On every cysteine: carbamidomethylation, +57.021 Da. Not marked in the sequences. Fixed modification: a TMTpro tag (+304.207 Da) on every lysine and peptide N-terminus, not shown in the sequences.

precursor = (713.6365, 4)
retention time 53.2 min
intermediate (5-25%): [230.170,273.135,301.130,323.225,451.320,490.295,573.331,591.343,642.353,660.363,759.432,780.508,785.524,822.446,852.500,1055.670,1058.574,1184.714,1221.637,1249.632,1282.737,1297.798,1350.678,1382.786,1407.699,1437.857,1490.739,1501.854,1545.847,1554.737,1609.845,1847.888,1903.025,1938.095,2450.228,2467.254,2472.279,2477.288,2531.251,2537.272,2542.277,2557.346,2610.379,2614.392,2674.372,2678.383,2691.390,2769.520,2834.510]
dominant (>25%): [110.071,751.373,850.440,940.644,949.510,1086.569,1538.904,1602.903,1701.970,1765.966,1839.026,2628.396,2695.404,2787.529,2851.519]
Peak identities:
  110.07 immonium H
  273.14 int. HY-CO
  301.13 int. HY
  451.32 y1+
  490.30 b2+
  573.33 b3-H2O+
  591.34 b3+
  751.37 b4+
  822.45 a5+
  850.44 b5+
  940.64 y3+
  949.51 b6+
  1055.67 y4+
  1058.57 a7+
  1086.57 b7+
  1184.71 y5+
  1221.64 a8+
  1249.63 b8+
  1297.80 y6+
  1350.68 b9+
  1407.70 b10+
  1437.86 y8-CH4SO+
  1490.74 b11-CH4SO+
  1501.85 y8+
  1538.90 y9-CH4SO+
  1554.74 b11+
  1602.90 y9+
  1701.97 y10-CH4SO+
  1765.97 y10+
  1839.03 y11-CH4SO+
  1847.89 b14-CH4SO+
  1903.03 y11+
  1938.10 y12-CH4SO+
  2472.28 y16-H2O+
  2851.52 prec+
Call: GQTCVVHYTGM[Oxidation]LEDGKK (prob. 0.99)
PTMs: oxidation on M11; Bond coverage: 14 of 16; Organism: Rattus norvegicus

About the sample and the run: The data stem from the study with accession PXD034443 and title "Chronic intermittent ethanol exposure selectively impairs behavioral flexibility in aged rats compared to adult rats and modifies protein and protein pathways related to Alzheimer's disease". Taxon: Rattus norvegicus. Sample conditions: material: hippocampus; time: young adult (8 weeks old at start); tmt mix: ethanol gavage and water gavage rats; fraction: 6. The protease used was trypsin. Run on Q Exactive HF.